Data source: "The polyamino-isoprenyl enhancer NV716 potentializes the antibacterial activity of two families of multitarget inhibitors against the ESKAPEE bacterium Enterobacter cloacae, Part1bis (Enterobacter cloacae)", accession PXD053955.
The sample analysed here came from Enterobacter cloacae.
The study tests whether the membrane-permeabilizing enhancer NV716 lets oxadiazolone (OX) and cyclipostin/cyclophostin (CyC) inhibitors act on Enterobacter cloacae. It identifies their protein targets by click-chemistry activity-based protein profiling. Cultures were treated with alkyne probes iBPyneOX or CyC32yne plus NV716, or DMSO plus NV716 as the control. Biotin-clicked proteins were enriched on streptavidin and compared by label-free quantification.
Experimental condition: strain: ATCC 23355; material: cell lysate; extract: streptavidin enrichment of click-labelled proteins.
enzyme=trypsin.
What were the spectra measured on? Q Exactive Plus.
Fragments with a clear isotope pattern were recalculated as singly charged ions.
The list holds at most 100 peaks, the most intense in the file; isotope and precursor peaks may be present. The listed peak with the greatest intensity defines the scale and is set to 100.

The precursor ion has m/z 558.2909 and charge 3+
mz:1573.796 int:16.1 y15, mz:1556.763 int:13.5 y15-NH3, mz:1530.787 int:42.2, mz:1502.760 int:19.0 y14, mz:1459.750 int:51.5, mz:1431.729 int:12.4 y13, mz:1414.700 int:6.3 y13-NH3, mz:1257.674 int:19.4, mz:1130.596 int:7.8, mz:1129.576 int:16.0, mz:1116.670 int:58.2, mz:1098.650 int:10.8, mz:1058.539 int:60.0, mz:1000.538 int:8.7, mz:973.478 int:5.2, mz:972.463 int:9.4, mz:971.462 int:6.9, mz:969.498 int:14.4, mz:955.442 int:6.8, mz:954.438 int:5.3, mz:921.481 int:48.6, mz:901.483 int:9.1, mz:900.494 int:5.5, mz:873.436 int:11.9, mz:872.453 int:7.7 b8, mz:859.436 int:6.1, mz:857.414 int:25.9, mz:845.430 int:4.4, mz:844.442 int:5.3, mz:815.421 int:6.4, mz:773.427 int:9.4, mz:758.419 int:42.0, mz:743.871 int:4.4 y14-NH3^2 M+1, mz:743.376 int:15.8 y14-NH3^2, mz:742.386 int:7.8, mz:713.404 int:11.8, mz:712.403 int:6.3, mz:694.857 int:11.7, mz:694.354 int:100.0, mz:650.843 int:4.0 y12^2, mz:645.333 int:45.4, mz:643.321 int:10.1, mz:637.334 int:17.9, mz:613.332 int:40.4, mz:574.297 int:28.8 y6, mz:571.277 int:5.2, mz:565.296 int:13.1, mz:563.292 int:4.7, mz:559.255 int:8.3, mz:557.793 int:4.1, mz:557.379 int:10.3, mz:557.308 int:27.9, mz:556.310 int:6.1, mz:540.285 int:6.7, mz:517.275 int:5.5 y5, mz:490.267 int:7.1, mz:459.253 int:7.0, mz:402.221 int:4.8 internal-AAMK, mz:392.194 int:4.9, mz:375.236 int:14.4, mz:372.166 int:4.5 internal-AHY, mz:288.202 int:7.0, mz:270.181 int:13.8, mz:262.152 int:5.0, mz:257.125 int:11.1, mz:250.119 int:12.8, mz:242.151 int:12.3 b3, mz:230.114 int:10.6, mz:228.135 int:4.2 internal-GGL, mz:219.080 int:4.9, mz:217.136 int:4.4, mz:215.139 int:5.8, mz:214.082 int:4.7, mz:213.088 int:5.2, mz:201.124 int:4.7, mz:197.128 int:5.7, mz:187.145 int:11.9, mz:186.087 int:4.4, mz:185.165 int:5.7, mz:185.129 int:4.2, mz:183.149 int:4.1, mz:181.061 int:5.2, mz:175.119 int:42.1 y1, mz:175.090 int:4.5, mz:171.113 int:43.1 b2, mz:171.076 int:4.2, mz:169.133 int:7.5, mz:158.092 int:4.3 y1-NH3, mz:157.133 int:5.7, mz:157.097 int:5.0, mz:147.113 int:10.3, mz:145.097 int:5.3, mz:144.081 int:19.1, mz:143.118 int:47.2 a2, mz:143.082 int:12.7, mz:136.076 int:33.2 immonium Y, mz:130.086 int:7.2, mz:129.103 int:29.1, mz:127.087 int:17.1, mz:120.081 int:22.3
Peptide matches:
1. VAAMKAHYQVGGLGDR (very high)
PTMs: none
Chemical formula: C72H117N23O21S
Monoisotopic mass: 1671.8515 Da
Intensity explained: 22%
Measured neutral mass: 1671.851 Da
Stretches of unproven order: K5-Y8, Q9-V10, G12-D15